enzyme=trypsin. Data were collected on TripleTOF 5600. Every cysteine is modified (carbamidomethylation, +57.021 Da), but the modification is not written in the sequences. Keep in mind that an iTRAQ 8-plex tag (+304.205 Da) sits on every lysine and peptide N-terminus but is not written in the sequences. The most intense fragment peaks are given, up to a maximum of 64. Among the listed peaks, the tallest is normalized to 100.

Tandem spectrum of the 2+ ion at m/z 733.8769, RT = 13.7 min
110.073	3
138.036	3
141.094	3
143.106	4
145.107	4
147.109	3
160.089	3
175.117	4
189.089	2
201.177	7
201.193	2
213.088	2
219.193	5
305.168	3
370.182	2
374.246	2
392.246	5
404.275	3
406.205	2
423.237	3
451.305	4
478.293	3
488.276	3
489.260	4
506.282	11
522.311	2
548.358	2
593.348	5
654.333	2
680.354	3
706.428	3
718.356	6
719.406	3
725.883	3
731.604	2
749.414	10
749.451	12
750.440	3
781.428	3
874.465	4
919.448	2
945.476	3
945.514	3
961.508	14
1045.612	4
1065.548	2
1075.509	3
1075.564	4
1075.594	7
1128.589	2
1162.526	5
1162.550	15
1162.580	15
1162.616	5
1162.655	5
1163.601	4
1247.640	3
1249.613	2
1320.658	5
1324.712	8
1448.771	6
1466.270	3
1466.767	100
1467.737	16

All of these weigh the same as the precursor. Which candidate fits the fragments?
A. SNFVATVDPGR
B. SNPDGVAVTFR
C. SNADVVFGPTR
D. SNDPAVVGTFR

Answer: B, SNPDGVAVTFR. Ion matches (b and y): 5 for A, 12 for B, 5 for C and 8 for D.

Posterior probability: 99%
Annotated peaks: 175.117 [y1+], 423.237 [y3+], 522.311 [y4+], 593.348 [y5+], 749.414 [y7+], 961.508 [y9+], 1075.564 [y10+], 392.246 [b1+], 506.282 [b2+], 718.356 [b4+], 874.465 [b6+], 945.476 [b7+], 305.168 [y2-NH3+], 406.205 [y3-NH3+], 488.276 [b2-H2O+], 489.260 [b2-NH3+], 1128.589 [b9-NH3+], 478.293 [a2+]